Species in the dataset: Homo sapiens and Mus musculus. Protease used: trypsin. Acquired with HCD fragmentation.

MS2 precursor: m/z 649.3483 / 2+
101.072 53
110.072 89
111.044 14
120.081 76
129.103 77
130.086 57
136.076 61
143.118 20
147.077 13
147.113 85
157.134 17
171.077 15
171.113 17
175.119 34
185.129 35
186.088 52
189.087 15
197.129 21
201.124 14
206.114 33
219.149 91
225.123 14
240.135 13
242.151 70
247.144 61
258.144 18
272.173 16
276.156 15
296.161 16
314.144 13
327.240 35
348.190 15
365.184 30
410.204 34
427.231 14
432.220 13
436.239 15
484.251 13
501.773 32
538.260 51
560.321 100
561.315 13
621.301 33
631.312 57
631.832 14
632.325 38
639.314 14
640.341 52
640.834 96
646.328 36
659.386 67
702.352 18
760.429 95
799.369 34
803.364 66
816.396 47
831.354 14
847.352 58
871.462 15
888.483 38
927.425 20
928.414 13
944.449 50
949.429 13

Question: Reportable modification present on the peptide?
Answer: The answer is yes: cyclisation to pyroglutamate on the N-terminus.

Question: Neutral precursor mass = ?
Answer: 1296.682 Da, found by subtracting 1.00728 from the m/z and multiplying the difference by 2.

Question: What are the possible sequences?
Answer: [-17.0265]-QLANQTVGRAEK - near certain

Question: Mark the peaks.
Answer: 101.072 -> imm Q; 129.103 -> y1-H2O; 130.086 -> y1-NH3; 147.113 -> y1; 197.129 -> a2; 225.123 -> b2; 258.144 -> y2-H2O; 276.156 -> y2; 296.161 -> b3; 314.144 -> int. ANQ; 410.204 -> b4; 427.231 -> int. LANQ; 436.239 -> y8-NH3^2; 501.773 -> y9^2; 538.260 -> b5; 560.321 -> y5; 621.301 -> b6-H2O; 639.314 -> b6; 640.341 -> precursor-H2O^2; 640.834 -> precursor-NH3^2; 659.386 -> y6; 760.429 -> y7; 871.462 -> y8-NH3; 888.483 -> y8

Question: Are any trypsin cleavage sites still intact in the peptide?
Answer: Missed sites: 1, after R9.

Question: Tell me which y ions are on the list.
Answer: y1, y2, y5, y6, y7, y8 and y9.